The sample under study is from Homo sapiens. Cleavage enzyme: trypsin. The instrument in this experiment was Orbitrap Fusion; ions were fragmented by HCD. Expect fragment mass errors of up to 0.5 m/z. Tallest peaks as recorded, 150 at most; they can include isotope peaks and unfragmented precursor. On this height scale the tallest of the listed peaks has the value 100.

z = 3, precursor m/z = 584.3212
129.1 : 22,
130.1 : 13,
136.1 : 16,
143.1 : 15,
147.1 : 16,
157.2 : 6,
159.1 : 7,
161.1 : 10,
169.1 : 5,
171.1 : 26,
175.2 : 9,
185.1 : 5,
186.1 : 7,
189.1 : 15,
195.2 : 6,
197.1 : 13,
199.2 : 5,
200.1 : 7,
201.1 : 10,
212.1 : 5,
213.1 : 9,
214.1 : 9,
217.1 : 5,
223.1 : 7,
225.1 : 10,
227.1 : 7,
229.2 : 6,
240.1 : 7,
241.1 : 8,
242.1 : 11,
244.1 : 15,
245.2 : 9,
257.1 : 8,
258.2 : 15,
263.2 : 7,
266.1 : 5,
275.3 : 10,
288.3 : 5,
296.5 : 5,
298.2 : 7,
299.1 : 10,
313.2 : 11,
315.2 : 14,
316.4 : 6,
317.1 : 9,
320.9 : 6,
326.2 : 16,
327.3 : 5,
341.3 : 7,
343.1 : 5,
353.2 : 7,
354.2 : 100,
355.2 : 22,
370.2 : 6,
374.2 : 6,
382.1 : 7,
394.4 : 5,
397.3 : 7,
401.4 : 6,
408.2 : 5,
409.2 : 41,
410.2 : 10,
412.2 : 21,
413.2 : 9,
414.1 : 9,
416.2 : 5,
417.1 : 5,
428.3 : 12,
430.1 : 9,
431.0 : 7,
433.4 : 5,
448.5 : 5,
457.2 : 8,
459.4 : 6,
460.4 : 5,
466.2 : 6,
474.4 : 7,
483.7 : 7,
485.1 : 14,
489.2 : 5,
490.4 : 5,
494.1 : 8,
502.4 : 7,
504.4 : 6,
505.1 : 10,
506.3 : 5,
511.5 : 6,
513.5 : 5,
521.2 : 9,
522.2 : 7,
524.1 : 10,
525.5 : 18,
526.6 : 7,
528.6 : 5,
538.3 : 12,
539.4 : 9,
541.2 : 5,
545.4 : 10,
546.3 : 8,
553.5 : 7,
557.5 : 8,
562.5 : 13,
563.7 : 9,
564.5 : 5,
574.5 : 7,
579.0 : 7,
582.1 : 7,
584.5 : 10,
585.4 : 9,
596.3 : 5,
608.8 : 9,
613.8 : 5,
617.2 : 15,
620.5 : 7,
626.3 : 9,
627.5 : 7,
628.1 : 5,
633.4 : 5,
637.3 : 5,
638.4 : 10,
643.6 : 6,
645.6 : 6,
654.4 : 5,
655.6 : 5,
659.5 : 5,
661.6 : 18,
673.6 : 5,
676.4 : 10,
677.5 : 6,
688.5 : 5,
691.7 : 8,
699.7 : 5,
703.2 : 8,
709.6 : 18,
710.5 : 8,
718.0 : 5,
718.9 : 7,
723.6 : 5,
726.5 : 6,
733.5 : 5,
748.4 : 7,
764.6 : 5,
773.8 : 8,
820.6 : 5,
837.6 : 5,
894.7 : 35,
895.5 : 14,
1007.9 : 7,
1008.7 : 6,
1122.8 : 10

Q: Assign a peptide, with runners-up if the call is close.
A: STQLAQDIGQALLHQK - 99%

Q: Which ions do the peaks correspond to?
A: 894.7 y8, 171.1 b2-H2O, 412.2 y3, 661.6 y12++ or b13-H2O++, 709.6 y6, 525.5 y4, 147.1 y1, 258.2 y2-NH3, 189.1 b2, 895.5 y8 isotope, 638.4 y5, 299.1 b3-H2O or y8+++, 275.3 y2, 1122.8 y10, 161.1 a2, 317.1 b3, 626.3 y11++, 257.1 y2-H2O, 557.5 b11++, 710.5 y6 isotope, 526.6 y4 isotope, 837.6 y7

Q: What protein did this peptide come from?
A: Xin actin-binding repeat-containing protein 1 (XIRP1, Q702N8), residues 1698 to 1713.

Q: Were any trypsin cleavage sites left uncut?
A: No, none.